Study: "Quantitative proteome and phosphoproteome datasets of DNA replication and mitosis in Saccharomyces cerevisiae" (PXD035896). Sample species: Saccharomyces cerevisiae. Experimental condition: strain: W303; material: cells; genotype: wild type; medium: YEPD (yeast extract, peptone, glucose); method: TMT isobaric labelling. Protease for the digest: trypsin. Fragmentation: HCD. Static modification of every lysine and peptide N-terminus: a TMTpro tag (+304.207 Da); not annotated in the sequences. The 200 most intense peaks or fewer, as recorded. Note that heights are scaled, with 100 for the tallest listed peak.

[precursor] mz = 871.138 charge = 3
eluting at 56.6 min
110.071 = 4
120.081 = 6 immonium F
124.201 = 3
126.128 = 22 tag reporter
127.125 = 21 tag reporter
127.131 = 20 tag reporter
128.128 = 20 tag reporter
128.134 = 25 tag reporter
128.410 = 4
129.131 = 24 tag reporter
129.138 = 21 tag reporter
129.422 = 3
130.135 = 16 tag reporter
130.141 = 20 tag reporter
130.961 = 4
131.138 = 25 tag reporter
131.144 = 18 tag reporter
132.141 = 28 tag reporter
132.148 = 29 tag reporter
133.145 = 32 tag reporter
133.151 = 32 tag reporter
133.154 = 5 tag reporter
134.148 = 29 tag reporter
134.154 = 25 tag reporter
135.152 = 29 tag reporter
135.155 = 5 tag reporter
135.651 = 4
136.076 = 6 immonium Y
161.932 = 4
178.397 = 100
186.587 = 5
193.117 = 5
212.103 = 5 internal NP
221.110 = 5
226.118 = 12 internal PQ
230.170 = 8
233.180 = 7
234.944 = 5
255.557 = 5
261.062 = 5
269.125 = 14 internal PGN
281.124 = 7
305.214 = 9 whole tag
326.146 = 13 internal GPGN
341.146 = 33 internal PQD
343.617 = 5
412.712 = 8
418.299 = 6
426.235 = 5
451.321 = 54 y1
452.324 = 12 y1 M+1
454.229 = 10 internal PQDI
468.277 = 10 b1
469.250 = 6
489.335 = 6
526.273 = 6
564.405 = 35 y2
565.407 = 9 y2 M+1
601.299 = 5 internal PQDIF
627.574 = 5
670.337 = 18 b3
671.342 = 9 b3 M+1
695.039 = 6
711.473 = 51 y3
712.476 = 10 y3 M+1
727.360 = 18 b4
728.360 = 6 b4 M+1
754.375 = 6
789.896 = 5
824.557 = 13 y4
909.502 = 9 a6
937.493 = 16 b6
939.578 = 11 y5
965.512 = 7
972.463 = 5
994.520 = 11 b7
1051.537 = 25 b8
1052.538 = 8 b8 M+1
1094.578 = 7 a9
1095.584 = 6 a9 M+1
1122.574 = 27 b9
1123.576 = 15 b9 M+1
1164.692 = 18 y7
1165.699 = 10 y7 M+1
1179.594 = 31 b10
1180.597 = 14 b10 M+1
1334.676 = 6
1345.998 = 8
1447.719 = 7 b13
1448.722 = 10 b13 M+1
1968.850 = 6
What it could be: {"YSDGPLGGAGPGNPQDIFIK": "99%"}
Modified residues: only the fixed ones; Elemental formula: C106[13C]14H185N25[15N]4O35; Bonds covered: 14 of 19; Source protein: F(1)-ATPase inhibitor STF1, mitochondrial (STF1, P01098); Position in protein: 23-42; Protein's organism: Saccharomyces cerevisiae; Neutral mass: 2610.392 Da; Specificity: one end was not made by the enzyme